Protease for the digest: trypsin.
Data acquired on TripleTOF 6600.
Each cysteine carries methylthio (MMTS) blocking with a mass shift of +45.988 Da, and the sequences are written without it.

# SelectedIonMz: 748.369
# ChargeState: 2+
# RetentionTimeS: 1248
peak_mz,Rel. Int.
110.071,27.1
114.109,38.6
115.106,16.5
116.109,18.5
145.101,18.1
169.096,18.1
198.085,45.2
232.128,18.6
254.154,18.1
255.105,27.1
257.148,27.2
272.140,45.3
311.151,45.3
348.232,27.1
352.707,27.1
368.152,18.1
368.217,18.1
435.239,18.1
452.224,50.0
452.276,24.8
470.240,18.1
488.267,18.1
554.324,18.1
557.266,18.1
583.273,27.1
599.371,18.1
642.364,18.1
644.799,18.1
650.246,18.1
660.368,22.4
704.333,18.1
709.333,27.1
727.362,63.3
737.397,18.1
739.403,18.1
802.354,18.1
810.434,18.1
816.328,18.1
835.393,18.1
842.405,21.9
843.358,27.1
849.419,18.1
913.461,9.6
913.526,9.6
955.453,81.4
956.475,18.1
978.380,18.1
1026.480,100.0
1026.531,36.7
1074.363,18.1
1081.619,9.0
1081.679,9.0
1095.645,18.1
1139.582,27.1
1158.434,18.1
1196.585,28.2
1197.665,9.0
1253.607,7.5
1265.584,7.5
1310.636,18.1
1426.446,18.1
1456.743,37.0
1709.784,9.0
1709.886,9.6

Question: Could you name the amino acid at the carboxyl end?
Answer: It is arginine (R).

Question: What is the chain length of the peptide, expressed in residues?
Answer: 16 residues.

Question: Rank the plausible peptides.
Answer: GAGGGGLALDQFGYGR, probability 99%

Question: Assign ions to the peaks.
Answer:
452.22,y4
727.36,y6
842.41,y7
955.45,y8
1026.48,y9
1139.58,y10
1196.59,y11
1253.61,y12
1310.64,y13
470.24,b7
368.15,int(FGY)